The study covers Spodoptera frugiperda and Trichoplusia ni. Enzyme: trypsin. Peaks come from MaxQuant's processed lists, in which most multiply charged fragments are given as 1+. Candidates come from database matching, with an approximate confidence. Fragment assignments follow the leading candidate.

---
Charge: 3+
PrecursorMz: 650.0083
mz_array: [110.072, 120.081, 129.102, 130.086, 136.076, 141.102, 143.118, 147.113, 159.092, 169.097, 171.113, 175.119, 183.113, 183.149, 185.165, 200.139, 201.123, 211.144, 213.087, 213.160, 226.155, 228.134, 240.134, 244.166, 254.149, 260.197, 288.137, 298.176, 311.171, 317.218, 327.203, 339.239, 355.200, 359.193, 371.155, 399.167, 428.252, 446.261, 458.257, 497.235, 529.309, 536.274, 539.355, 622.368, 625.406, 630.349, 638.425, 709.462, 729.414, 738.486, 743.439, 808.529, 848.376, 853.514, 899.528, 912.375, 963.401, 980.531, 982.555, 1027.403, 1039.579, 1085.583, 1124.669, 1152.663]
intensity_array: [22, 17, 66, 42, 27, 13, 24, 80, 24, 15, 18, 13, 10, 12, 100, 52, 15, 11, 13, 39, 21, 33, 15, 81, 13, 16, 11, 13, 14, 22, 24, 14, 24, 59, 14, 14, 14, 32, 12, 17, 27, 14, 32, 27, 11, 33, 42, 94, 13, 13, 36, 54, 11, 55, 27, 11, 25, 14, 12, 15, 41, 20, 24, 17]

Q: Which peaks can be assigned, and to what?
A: 147.113 (y1 +K) | 244.166 (y2 +P) | 536.274 (y4 +YE) | 912.375 (y7 +NDM[Oxidation]) | 1027.403 (y8 +D) | 226.155 (b2 +KP) | 339.239 (b3 +I) | 539.355 (b5 +SI) | 638.425 (b6 +V) | 709.462 (b7 +A) | 808.529 (b8 +V) | 129.102 (y1-18) | 130.086 (y1-17) | 355.200 (y3-18) | 848.376 (y7-64) | 963.401 (y8-64) | 298.176 (PIS internal) | 136.076 (imm Y)

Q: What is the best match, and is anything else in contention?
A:
  KPISIVAVIDNDM[Oxidation]YEPK	0.99

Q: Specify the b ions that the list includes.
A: b2, b3, b5, b6, b7 and b8.

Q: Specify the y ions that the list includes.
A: y1, y2, y4, y7 and y8.